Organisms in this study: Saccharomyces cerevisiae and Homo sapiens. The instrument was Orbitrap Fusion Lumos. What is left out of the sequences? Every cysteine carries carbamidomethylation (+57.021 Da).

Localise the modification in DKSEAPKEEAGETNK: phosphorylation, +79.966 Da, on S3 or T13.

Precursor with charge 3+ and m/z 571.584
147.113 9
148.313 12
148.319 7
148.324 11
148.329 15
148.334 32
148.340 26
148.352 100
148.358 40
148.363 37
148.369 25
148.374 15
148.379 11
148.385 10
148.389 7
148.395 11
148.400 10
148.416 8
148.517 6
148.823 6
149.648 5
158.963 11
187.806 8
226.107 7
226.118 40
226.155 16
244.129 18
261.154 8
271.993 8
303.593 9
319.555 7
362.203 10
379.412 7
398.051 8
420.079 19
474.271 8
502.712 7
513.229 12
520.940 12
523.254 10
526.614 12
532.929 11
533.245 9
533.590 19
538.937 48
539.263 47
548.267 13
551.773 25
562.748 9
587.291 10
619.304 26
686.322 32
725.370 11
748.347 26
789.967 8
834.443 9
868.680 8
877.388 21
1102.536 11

With the modification at S3, the peptide reads DKS(ph)EAPKEEAGETNK. When tested against y10++ at 551.773, y6 at 619.304 and y7 at 748.347, the placement at S3 holds and the placement at T13 does not.

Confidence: almost certain
Fragment matches: 147.113 y1 | 261.154 y2 | 362.203 y3 | 548.267 y5 | 619.304 y6 | 748.347 y7 | 877.388 y8 | 1102.536 y10 | 551.773 y10++ | 587.291 y11++ | 533.245 y14+++ | 244.129 b2 | 686.322 y13-H3PO4++ | 226.118 b2-H2O | 513.229 b5-H3PO4